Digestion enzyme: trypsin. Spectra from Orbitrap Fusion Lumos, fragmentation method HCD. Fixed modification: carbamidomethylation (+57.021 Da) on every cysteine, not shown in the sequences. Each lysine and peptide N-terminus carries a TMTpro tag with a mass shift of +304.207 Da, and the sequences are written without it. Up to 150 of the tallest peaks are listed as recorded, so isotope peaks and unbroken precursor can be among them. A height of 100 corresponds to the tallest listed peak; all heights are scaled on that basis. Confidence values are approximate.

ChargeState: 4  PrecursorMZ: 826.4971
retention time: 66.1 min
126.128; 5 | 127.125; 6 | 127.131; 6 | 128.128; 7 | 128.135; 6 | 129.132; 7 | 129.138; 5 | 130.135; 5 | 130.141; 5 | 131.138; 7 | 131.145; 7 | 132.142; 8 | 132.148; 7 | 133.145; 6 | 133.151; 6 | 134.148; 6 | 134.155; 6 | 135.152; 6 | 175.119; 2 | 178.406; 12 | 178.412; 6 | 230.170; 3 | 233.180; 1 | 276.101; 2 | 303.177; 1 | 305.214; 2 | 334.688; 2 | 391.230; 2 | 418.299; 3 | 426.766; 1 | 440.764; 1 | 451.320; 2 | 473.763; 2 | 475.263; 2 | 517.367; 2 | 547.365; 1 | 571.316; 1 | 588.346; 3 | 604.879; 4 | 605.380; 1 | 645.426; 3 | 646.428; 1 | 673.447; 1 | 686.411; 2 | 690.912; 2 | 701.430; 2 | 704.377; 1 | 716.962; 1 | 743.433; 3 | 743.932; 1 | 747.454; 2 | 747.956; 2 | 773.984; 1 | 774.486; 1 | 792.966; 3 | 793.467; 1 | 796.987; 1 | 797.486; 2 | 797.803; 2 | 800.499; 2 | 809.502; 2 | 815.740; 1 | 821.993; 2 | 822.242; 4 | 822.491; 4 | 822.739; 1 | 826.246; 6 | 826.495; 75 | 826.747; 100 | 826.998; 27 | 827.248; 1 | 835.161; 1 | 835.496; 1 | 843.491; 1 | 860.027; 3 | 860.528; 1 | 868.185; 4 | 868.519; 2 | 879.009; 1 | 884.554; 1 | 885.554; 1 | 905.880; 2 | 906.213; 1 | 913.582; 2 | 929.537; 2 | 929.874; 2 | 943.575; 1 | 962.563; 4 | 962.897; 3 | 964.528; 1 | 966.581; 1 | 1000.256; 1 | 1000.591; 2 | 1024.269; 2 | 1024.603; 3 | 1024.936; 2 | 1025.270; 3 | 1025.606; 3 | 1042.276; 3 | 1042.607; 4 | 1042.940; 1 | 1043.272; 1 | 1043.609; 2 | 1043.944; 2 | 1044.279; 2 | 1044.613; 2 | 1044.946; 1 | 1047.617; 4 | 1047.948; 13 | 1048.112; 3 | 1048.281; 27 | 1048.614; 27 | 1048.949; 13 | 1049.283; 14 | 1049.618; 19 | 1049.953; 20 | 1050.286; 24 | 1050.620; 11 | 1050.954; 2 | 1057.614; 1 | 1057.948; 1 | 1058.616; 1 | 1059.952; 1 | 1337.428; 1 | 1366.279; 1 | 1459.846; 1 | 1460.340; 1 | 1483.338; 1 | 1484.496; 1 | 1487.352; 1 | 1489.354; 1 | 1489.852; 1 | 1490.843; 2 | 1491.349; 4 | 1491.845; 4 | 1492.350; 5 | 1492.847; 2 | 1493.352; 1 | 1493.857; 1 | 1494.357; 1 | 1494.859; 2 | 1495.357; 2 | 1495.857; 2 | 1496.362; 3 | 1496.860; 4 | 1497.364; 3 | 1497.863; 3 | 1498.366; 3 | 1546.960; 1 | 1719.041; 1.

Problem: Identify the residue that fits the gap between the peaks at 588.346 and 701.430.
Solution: The spacing of 113.084 matches leucine or isoleucine (L/I), whose residue mass is 113.084.

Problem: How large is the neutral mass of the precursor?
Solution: That works out to 3301.959 Da: (m/z − 1.00728) × 4.

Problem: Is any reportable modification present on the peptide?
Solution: No, there is none to report.

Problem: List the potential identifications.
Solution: IVSGKDYNVTANSKLVIITAGAR
Certainty: almost certain, 99%

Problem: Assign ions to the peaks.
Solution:
* 126.128 = reporter
* 127.125 = reporter
* 127.131 = reporter
* 128.128 = reporter
* 128.135 = reporter
* 129.132 = reporter
* 129.138 = reporter
* 130.135 = reporter
* 130.141 = reporter
* 131.138 = reporter
* 131.145 = reporter
* 132.142 = reporter
* 132.148 = reporter
* 133.145 = reporter
* 133.151 = reporter
* 134.148 = reporter
* 134.155 = reporter
* 135.152 = reporter
* 175.119 = y1
* 303.177 = y3
* 305.214 = cleaved tag
* 418.299 = b1
* 475.263 = y5
* 517.367 = b2
* 547.365 = b5(2+)
* 571.316 = y6-17
* 588.346 = y6
* 604.879 = b6(2+)
* 605.380 = b6(2+)+i
* 673.447 = y10(2+)
* 686.411 = b7(2+)
* 701.430 = y7
* 716.962 = y11(2+)
* 743.433 = b8(2+)
* 743.932 = b8(2+)+i
* 773.984 = y12(2+)
* 774.486 = y12(2+)+i
* 792.966 = b9(2+)
* 793.467 = b9(2+)+i
* 800.499 = y8
* 809.502 = y13(2+)
* 821.993 = parent-18(4+)
* 822.242 = parent-17(4+)
* 822.491 = parent-17(4+)+i
* 822.739 = parent-17(4+)+2i
* 826.495 = parent(4+)
* 826.747 = parent(4+)+i
* 826.998 = parent(4+)+2i
* 827.248 = parent(4+)+3i
* 835.161 = b15(3+)
* 835.496 = b15(3+)+i
* 843.491 = b10(2+)
* 860.027 = y14(2+)
* 860.528 = y14(2+)+i
* 868.185 = b16(3+)
* 868.519 = b16(3+)+i
* 879.009 = b11(2+)
* 905.880 = b17(3+)
* 906.213 = b17(3+)+i
* 913.582 = y9
* 929.537 = y21(3+)
* 929.874 = y21(3+)+i
* 943.575 = b18(3+)
* 962.563 = y22(3+)
* 962.897 = y22(3+)+i
* 966.581 = y16(2+)
* 1546.960 = y12
* 1719.041 = y14

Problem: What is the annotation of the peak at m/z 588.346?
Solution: That's y6 at m/z 588.346, in other words the last 6 residues (ITAGAR), charge 1+.

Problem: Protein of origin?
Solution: L-lactate dehydrogenase A chain (LDHA, P00338), residues 77 to 99.

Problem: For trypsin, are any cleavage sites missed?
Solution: Number missed: 2, directly after K5 and K14.

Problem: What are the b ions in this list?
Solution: b1, b2, b5, b6, b7, b8, b9, b10, b11, b15, b16, b17 and b18.